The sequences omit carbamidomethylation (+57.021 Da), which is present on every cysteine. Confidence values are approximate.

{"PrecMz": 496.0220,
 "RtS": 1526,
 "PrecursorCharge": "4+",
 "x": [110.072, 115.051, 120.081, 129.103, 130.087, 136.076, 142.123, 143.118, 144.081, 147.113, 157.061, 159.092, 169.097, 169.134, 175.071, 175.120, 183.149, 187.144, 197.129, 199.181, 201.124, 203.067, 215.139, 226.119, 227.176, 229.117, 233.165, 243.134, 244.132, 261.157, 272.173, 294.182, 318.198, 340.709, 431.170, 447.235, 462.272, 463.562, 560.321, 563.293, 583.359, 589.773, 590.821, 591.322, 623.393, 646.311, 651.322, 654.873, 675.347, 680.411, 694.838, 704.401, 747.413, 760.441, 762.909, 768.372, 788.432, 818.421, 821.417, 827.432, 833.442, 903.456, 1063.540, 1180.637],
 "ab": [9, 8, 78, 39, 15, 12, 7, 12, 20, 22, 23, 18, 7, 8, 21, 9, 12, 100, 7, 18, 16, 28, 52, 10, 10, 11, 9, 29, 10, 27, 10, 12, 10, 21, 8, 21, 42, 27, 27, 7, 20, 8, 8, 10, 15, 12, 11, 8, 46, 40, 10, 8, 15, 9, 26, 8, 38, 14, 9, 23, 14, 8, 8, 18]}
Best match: TIIETDKPHIELEPAFK (99%)
Calculated monoisotopic mass: 1980.0568 Da
Precursor mass error: +1.1 ppm
Intensity explained: 41%
Bond coverage: 11 of 16
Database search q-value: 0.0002
Neutral mass: 1980.059 Da
Peptide ends: one end was not made by the enzyme
Marked peaks: y_1 = 147.113; y_2 = 294.182; y_4 = 462.272; y_5 = 591.322; y_6 = 704.401; y_7 = 833.442; y_10 = 1180.637; y_10²⁺ = 590.821; y_11²⁺ = 654.873; y_13²⁺ = 762.909; y_14²⁺ = 827.432; b_2 = 215.139; y_1-H2O = 129.103; y_1-NH3 = 130.087; y_14-H2O²⁺ = 818.421; b_2-H2O = 197.129; a_2 = 187.144; imm(H) = 110.072; imm(F) = 120.081

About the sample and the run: Species sampled: Saccharomyces cerevisiae. Yeast grown in YPD to OD600 1.0; bead-beater lysis; anti-FLAG or IgG bead pull-down of tagged bait; on-bead reduction, alkylation, trypsin digestion; C18 desalting; nanoLC (PepMap C18, 70 min gradient) on Q Exactive HF, DDA; Proteome Discoverer search with phosphosites. The sample: material: affinity-purified protein complexes from cell lysate; medium: YPD rich medium; time: grown to OD600 1.0; extract: anti-FLAG or IgG bead affinity purification, on-bead trypsin digest. The protease used was trypsin. MS2 spectra: HCD, acquired on Q Exactive HF.